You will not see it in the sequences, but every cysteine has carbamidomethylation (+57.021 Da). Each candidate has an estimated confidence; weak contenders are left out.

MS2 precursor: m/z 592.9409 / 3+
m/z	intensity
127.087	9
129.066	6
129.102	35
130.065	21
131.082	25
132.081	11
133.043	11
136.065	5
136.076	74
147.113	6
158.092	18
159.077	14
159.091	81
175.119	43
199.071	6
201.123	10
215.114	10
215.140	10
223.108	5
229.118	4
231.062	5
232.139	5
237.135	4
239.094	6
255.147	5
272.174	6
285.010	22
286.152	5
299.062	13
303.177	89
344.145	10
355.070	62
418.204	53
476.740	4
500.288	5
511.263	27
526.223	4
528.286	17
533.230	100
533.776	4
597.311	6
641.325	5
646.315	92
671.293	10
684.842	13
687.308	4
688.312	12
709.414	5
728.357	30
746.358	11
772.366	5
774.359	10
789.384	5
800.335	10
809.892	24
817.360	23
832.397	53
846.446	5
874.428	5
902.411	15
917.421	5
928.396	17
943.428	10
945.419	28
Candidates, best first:
* ARK(+43.01)ECEQWLDDAGR (strong, 85%)
Molecular formula: C72H113N25O26S
Calculated monoisotopic mass: 1775.8009 Da
Precursor mass error: -0.0 ppm
Intensity explained: 60%
Backbone bonds with an ion: 10 of 13
Source protein: Uncharacterized protein (DPMN_026950, A0A9D4RET4)
Protein positions: 161-174
Taxon: Dreissena polymorpha
Annotation:
- 129.066: internal AG
- 133.043: imm(C(cam))
- 158.092: y1-NH3
- 159.091: imm(W)
- 175.119: y1
- 201.123: internal LD-CO
- 215.114: y2-NH3
- 229.118: internal LD
- 231.062: internal DD
- 232.139: y2
- 286.152: y3-NH3
- 303.177: y3
- 344.145: internal LDD
- 418.204: y4
- 511.263: b4-NH3
- 528.286: b4
- 533.230: y5
- 646.315: y6
- 671.293: b5-NH3
- 688.312: b5
- 800.335: b6-NH3
- 817.360: b6
- 832.397: y7
- 917.421: a7
- 928.396: b7-NH3
- 943.428: y8-NH3
- 945.419: b7

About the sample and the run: The sample derives from Dreissena polymorpha. Hemolymph centrifuged into hemocytes (Tri-reagent extraction) and plasma (acetone precipitation); short SDS-PAGE migration, single band, trypsin digestion; nanoLC C18 90 min gradient, Q Exactive HF data-dependent Top20, spectral counting. The protease here was trypsin. For these measurements the instrument was Q Exactive HF.